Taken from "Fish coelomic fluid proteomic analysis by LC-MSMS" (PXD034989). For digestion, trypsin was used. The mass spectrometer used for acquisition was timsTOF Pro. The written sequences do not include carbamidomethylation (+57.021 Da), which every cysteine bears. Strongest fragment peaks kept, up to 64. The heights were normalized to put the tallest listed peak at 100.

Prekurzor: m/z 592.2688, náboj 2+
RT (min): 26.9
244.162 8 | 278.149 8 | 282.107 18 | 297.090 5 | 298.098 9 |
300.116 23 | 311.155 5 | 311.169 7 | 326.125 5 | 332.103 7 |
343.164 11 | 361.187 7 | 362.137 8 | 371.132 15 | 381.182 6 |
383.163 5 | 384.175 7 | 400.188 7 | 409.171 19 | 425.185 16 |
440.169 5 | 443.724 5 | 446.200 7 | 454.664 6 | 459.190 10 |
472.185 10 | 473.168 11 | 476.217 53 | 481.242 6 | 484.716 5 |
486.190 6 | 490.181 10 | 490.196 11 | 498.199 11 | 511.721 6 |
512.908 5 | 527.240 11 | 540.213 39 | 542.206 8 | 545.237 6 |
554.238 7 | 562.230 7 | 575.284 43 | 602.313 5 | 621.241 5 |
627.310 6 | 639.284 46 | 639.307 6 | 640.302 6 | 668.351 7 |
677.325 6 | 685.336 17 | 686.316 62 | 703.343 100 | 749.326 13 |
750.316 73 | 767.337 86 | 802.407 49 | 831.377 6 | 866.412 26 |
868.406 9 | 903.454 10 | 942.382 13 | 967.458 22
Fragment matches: 278.149: y2; 425.185: y3; 540.213: y4; 639.284: y5; 767.337: y6; 384.175: y6 2+; 866.412: y7; 967.458: y8; 361.187: y3-CH4SO; 476.217: y4-CH4SO; 575.284: y5-CH4SO; 703.343: y6-CH4SO; 749.326: y6-H2O; 750.316: y6-NH3; 802.407: y7-CH4SO; 903.454: y8-CH4SO; 300.116: b3-H2O; 527.240: b5-H2O; 362.137: int VDM(ox); 490.196: int QVDM(ox)
Assignment: DTTVQVDM(ox)MK (low) or DTTVQVDMM(ox)K (very low)